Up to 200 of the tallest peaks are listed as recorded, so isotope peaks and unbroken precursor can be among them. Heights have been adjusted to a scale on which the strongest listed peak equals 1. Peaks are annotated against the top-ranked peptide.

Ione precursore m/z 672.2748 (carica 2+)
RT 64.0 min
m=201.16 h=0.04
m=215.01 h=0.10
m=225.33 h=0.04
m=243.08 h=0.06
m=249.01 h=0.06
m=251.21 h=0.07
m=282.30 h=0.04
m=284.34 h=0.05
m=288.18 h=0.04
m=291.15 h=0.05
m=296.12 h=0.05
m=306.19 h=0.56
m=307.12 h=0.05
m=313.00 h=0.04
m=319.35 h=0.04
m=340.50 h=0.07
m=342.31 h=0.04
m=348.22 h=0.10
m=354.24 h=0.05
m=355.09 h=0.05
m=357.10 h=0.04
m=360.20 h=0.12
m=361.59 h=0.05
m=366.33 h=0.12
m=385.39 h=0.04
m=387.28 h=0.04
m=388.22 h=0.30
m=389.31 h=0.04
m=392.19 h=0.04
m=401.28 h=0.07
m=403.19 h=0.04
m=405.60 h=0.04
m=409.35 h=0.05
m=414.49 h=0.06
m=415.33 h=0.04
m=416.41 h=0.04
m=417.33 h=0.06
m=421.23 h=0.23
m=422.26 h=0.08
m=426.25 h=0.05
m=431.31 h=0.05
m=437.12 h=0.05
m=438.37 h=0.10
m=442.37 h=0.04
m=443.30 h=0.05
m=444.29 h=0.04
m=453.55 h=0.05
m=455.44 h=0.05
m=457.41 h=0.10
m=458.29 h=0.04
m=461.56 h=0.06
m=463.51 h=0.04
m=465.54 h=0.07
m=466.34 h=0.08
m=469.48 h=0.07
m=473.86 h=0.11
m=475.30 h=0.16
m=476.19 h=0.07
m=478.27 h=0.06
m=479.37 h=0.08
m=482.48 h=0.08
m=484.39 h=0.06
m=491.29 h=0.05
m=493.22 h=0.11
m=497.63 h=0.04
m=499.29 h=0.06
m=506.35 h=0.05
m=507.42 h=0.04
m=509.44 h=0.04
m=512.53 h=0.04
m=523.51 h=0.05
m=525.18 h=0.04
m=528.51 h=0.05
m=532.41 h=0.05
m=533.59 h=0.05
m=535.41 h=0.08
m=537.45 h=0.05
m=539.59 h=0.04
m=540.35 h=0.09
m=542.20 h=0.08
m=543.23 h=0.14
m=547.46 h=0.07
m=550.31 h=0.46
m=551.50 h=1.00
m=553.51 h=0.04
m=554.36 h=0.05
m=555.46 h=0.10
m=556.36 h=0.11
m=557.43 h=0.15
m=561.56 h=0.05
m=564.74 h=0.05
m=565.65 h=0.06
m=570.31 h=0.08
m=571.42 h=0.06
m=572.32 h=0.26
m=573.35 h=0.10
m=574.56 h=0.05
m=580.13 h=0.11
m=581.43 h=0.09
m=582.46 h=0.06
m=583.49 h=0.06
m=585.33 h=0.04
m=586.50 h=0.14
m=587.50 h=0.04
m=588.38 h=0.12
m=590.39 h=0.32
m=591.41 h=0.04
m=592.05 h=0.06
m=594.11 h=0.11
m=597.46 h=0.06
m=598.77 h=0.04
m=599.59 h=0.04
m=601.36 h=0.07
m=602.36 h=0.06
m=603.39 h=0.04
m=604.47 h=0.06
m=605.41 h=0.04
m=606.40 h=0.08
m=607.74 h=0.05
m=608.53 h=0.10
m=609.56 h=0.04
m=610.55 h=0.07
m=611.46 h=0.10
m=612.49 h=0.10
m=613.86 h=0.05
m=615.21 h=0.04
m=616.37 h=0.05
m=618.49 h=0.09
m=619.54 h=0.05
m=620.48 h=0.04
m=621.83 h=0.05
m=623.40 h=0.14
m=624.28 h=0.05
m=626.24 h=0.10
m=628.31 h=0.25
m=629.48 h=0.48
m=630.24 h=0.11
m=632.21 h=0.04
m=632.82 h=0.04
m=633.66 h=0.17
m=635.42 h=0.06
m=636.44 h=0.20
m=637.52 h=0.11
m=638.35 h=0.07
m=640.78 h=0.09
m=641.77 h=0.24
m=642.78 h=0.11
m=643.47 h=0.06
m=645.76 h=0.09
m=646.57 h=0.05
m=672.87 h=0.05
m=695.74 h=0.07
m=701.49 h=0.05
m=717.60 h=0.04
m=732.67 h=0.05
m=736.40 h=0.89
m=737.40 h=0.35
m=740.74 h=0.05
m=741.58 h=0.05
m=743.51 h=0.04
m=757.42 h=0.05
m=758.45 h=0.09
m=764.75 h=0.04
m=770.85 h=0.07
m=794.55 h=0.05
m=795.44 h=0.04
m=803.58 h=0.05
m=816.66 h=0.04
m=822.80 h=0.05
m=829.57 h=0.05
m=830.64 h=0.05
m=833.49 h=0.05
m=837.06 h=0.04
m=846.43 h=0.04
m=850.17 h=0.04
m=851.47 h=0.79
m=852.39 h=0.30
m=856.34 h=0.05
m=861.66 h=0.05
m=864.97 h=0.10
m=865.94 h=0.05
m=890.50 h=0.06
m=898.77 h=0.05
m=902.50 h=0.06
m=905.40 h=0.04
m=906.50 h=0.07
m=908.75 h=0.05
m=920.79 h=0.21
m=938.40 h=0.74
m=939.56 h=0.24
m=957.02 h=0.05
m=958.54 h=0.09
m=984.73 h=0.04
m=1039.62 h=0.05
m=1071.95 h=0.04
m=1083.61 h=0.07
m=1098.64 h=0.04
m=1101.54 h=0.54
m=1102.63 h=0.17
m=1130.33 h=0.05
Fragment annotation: 306.19 -> y2, 388.22 -> b3-H2O, 389.31 -> b3-H2O isotope, 421.23 -> y3, 422.26 -> y3 isotope, 475.30 -> b4-H2O, 493.22 -> b4, 550.31 -> y4, 551.50 -> y9++, 590.39 -> b5-H2O, 591.41 -> b5-H2O isotope, 736.40 -> y6, 737.40 -> y6 isotope, 851.47 -> y7, 852.39 -> y7 isotope, 905.40 -> b8-H2O, 938.40 -> y8, 939.56 -> y8 isotope, 1101.54 -> y9, 1102.63 -> y9 isotope
First choice: EIYSDADEDMR
Posterior probability: 99%
Other contenders: none found
Formula: C54H82N14O24S; Theoretical neutral mass: 1342.5347 Da; Error: +0.3 ppm; Share of listed intensity explained: 37%; Bond coverage: 7 of 10; Residues whose order the peaks leave open: E1-I2, A6-D7, M10-R11

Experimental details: Organisms in this study: Triticum aestivum and [Pennisetum] glaucum subsp. monodii. The sample: extract: total protein, SDS-PAGE pre-fractionated, in-gel tryptic digest. Digest: trypsin. MS instrument: LTQ Orbitrap Elite | fragmentation: CID. Fragment m/z values are accurate only to about 0.5.